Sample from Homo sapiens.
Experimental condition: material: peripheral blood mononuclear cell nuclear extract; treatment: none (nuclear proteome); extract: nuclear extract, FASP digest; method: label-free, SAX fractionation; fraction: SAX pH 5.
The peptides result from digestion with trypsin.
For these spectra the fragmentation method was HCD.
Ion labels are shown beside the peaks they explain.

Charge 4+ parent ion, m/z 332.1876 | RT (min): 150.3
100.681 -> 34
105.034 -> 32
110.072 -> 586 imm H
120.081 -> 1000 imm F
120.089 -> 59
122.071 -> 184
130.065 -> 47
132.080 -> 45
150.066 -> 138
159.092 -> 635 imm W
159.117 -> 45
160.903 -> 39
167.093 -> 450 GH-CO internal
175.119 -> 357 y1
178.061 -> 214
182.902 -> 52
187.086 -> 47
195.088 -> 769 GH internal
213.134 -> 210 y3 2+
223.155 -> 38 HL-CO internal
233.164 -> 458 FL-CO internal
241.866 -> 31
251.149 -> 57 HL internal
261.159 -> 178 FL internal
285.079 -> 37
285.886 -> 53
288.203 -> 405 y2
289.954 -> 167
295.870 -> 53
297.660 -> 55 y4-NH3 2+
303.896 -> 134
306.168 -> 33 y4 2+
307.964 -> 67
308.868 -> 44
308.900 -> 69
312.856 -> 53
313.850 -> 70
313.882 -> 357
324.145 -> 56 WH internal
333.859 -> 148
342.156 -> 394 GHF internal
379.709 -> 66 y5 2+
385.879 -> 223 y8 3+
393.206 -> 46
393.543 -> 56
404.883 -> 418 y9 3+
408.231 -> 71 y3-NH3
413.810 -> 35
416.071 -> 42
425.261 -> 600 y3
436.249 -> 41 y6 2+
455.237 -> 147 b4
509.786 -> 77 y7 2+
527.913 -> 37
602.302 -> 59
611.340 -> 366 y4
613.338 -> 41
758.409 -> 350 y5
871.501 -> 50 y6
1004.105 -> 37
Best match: IGHFLFWHLR
Assignment confidence: 0.99
Other candidates: none in contention
Calculated mass: 1324.7193 Da
Precursor error: +1.5 ppm
Backbone bonds with an ion: 9 of 9
Protein's organism: Homo sapiens
Measured neutral mass: 1324.721 Da
Residues the ladder does not order: none